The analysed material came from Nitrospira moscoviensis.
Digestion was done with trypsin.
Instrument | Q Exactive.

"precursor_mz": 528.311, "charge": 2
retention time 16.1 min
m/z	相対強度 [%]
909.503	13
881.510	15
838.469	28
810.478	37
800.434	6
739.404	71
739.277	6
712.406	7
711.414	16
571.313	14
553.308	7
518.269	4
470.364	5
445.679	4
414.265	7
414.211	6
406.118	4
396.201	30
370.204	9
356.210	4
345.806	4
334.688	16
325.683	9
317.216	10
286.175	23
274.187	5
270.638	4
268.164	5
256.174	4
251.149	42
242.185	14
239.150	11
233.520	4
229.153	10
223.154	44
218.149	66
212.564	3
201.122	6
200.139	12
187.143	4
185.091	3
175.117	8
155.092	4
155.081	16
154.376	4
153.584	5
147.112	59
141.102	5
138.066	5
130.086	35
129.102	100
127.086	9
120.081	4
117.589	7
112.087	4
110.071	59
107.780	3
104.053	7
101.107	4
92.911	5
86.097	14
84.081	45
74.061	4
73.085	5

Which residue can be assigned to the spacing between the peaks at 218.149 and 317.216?
Delta = 99.067; match: valine (V) (residue mass 99.068).

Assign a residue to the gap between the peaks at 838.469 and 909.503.
The distance between the peaks is 71.034, which fits the residue mass of alanine (A), 71.037.

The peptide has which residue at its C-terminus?
K, lysine.

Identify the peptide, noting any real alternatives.
VRDLSPAVAK [very high, 99%]

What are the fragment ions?
84.081: immonium K-17, 86.097: immonium L/I, 101.107: immonium K, 112.087: immonium R-17, 129.102: y(1)-18, 130.086: y(1)-17, 147.112: y(1), 200.139: y(2)-18, 201.122: y(2)-17, 218.149: y(2), 239.150: b(2)-17, 256.174: b(2), 268.164: int(PAV), 317.216: y(3), 325.683: b(6)-18^2, 334.688: b(6)^2, 370.204: b(7)^2, 553.308: b(5)-18, 571.313: b(5), 711.414: a(7), 739.404: b(7), 800.434: y(8), 810.478: a(8), 838.469: b(8), 881.510: a(9), 909.503: b(9)

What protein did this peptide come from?
Putative octaheme cytochrome c (NITMOv2_1281, A0A0K2GA08), residues 427 to 436.